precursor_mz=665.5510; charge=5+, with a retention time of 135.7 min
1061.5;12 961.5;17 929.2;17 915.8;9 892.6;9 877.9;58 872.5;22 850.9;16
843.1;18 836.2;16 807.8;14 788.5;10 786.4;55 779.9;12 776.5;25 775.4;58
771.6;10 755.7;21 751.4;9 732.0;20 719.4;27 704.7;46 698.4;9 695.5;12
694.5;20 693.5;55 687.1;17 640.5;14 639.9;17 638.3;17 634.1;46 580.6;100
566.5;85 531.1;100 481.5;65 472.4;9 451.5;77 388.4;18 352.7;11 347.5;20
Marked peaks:
- y1, 451.5
- y2, 580.6
- y3, 693.5
- y3++, 347.5
- y8++, 634.1
- y10++, 771.6
- y12++, 877.9
- b5, 775.4
- b6, 961.5
- b6++, 481.5
- b7++, 531.1
- b8++, 566.5
- b11++, 786.4
- b4 or b10++, 704.7
- y3 M+1, 694.5
- b5 M+1, 776.5
Top candidate: (tmtpro)-VENGAWVAFEYPDFQGQQFILEK(tmtpro)
Probability correct: 0.90
PTMs: a TMTpro tag on the N-terminus and a TMTpro tag on K23
Elemental formula: C144[13C]14H229N31[15N]4O43
Theoretical neutral mass: 3322.7160 Da
Mass error: +0.8 ppm
Explained intensity: 70%
Bonds covered: 10 of 22
Protein: Beta-crystallin A2 (Cryba2, Q9JJV1)
Location: 50-72
Neutral mass: 3322.719 Da
Order not fixed by the main ion series: V1-A5, F9-Y11, P12-D13, F14-Q15, G16-I20

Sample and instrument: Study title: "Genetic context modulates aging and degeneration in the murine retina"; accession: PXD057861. The sample derives from Mus musculus. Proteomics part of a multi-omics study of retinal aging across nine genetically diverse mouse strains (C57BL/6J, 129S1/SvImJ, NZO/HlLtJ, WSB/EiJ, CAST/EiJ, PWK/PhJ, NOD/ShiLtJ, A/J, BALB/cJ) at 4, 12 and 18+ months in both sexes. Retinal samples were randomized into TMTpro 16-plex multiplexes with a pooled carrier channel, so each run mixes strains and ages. Sample conditions: material: retina; mixed conditions: nine mouse strains at 4, 12 and 18 months, both sexes, plus pooled carrier channel. The proteins were cleaved with trypsin. Instrument: Orbitrap Eclipse; fragmentation: CID. Fragment tolerance: 0.5 m/z.